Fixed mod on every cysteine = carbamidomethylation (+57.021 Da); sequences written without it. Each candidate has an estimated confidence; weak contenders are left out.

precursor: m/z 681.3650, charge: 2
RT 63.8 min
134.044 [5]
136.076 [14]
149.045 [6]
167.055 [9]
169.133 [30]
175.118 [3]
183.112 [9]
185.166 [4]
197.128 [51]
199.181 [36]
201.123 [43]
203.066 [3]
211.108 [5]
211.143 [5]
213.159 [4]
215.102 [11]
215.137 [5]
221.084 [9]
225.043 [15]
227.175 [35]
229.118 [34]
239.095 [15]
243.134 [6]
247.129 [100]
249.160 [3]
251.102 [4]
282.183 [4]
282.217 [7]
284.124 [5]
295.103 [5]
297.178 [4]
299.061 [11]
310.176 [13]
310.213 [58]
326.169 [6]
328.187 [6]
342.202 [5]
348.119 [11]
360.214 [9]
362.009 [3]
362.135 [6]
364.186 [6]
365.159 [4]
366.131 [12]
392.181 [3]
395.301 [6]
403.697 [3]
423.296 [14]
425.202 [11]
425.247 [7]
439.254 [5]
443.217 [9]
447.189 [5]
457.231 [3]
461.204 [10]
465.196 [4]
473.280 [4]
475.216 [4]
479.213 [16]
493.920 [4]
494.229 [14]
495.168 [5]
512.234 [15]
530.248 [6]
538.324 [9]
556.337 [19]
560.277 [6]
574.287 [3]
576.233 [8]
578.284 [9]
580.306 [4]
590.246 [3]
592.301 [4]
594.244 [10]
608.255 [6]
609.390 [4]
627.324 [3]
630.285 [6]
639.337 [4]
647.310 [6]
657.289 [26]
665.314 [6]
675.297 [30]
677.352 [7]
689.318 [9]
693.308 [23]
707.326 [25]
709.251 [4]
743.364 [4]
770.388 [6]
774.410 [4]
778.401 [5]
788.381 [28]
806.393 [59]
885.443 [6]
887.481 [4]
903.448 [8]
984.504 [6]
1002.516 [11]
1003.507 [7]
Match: EVVDSYLPVILD
Posterior probability: 99%
Chemical formula: C63H100N12O21; Bonds covered: 10 of 11; Protein: Prosaposin (Psap, Q61207); Observed mass: 1360.715 Da
Interpreted peaks: y1 134.044, immonium Y 136.076, int(PV-CO) 169.133, int(VI-CO) 185.166, int(PV) 197.128, int(IL-CO) 199.181, a2 201.123, int(DS) 203.066, b2-H2O 211.108, int(LP) 211.143, int(VI) 213.159, int(VD) 215.102, int(IL) 227.175, b2 229.118, y2 247.129, int(SY) 251.102, b3-H2O 310.176, int(LPV) 310.213, b3 328.187, y3-H2O 342.202, int(DSY-H2O) 348.119, y3 360.214, int(SYL) 364.186, int(DSY) 366.131, int(LPVI) 423.296, b4-H2O 425.202, b4 443.217, int(VDSY) 465.196, int(YLPV) 473.280, int(DSYL) 479.213, b5-H2O 512.234, b5 530.248, y5-H2O 538.324, y5 556.337, a6 665.314, b6-H2O 675.297, b6 693.308, a7 778.401, b7-H2O 788.381, b7 806.393, b8-H2O 885.443, b8 903.448, b9-H2O 984.504, b9 1002.516

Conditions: The sample material stems from Mus musculus. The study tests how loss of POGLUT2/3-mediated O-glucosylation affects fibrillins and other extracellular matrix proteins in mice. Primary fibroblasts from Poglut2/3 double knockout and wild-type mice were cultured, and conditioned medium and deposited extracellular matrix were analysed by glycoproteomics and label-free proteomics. Proteolysis was carried out with trypsin. Mass spectrometer: Q Exactive. Fragmentation method: HCD.